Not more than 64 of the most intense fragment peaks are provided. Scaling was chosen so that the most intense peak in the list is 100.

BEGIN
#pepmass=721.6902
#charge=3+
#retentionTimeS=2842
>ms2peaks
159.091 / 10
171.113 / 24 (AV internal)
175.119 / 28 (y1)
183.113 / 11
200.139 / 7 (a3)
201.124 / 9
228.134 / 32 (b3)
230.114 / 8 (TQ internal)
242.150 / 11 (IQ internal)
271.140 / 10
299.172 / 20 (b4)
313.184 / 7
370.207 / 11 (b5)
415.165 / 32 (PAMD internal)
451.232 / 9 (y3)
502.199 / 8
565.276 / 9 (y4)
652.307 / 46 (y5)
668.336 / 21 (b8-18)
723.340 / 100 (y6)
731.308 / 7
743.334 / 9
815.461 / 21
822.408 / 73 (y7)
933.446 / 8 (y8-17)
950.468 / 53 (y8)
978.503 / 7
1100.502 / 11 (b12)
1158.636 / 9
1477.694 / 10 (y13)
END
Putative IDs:
#1 GAVAATQSPAMDIQVASNFER: high, 99%
Error: +2.8 ppm | Matched intensity: 83% | Cleavages seen: 12 of 20 | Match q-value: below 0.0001 | Protein: Threonine synthase (CCNA_03510, A0A0H3CCG0) | Precursor neutral mass: 2162.049 Da | Order not fixed by the main ion series: G1-V3, T6-S8, P9-D12, F19-E20

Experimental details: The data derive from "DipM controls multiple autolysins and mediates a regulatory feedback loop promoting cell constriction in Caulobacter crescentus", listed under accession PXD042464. The sample is from Caulobacter vibrioides. Conditions of this sample: strain: NA1000 derivative; material: cells; extract: anti-FLAG co-immunoprecipitation after formaldehyde crosslinking. The peptides result from digestion with trypsin. For these measurements the instrument was Q Exactive Plus and fragmentation was done by HCD.